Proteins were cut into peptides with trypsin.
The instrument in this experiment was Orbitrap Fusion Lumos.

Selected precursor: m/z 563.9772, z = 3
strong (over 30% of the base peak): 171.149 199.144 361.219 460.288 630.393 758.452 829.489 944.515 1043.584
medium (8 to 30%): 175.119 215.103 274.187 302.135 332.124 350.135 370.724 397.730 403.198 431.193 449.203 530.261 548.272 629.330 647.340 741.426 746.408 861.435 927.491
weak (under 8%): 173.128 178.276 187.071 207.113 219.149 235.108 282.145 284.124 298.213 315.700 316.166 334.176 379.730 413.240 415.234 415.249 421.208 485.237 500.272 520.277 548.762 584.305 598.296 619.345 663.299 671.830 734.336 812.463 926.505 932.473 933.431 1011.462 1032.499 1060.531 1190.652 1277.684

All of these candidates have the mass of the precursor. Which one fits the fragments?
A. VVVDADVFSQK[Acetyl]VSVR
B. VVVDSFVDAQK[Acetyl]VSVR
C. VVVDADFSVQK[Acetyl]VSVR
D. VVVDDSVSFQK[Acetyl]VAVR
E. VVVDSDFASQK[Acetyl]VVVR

The answer is B. Matched b and y fragment ions: 15 for A, 23 for B, 15 for C, 7 for D and 9 for E.

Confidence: very likely
Assigned peaks: 175.12 y1; 274.19 y2; 361.22 y3; 460.29 y4; 630.39 y5; 315.70 y5^2; 758.45 y6; 379.73 y6^2; 829.49 y7; 415.25 y7^2; 944.52 y8; 1043.58 y9; 1190.65 y10; 1277.68 y11; 199.14 b2; 298.21 b3; 413.24 b4; 500.27 b5; 647.34 b6; 746.41 b7; 861.44 b8; 932.47 b9; 1060.53 b10; 741.43 y6-NH3; 370.72 y6-H2O^2; 812.46 y7-NH3; 926.51 y8-H2O; 927.49 y8-NH3; 629.33 b6-H2O; 171.15 a2; 619.35 a6; 187.07 DA internal; 207.11 SF-CO internal; 215.10 VD internal; 235.11 SF internal; 284.12 VDS-H2O internal; 302.14 VDS internal; 316.17 SFV-H2O internal; 332.12 DSF-H2O internal; 334.18 SFV internal; 350.14 DSF internal; 449.20 VDSF internal; 485.24 DAQK[Acetyl] internal